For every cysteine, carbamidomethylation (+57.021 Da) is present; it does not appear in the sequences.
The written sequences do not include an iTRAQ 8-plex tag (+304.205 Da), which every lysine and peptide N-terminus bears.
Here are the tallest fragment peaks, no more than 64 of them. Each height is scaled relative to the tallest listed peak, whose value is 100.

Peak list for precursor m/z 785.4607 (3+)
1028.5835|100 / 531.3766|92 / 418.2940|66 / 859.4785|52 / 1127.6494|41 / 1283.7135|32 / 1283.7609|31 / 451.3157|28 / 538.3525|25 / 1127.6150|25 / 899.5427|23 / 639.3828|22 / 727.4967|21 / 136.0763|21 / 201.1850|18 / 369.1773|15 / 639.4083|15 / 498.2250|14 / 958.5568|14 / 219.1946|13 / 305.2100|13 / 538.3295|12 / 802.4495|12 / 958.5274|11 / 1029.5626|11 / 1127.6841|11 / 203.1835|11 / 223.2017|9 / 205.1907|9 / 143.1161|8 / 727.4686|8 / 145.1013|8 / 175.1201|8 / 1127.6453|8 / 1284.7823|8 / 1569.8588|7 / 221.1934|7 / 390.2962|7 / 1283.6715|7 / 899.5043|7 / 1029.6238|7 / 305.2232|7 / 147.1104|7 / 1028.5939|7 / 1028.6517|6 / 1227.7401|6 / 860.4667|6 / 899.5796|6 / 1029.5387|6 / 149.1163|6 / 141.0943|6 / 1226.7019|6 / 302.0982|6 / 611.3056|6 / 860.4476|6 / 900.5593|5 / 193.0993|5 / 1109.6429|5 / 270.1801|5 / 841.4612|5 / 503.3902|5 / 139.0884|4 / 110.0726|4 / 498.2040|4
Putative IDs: {"ILPVGDEVVGIVGYTSK": "99%"}
PTMs: only the fixed ones | Formula: C94[13C]14H180N24[15N]2O31 | Backbone bonds with an ion: 14 of 16 | Protein match: 5'-nucleotidase (NT5E, A0ABI7XXH5) | Protein's organism: Felis catus | Neutral mass: 2353.360 Da | Order not shown by the fragments: P3-V4, G5-D6
Assignments: {"136.0763": "imm. Y", "270.1801": "int(VGI)", "302.0982": "int(GDE)", "305.2100": "whole tag", "369.1773": "int(PVGD)", "390.2962": "a(1)+", "418.2940": "b(1)+", "451.3157": "y(1)+", "503.3902": "a(2)+", "531.3766": "b(2)+", "538.3525": "y(2)+", "639.4083": "y(3)+", "727.4967": "b(4)+", "802.4495": "y(4)+", "841.4612": "y(5)-H2O+", "859.4785": "y(5)+", "899.5427": "b(6)+", "958.5568": "y(6)+", "1028.5939": "b(7)+", "1109.6429": "b(8)-H2O+", "1127.6494": "b(8)+", "1226.7019": "b(9)+", "1227.7401": "y(9)+", "1283.7609": "b(10)+"}

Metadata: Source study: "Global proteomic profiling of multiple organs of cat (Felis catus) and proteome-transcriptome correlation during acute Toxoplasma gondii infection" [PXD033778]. Biological source: Felis catus. Sample conditions: time: 7 days post-infection. The protease here was trypsin. MS/MS acquired on TripleTOF 5600.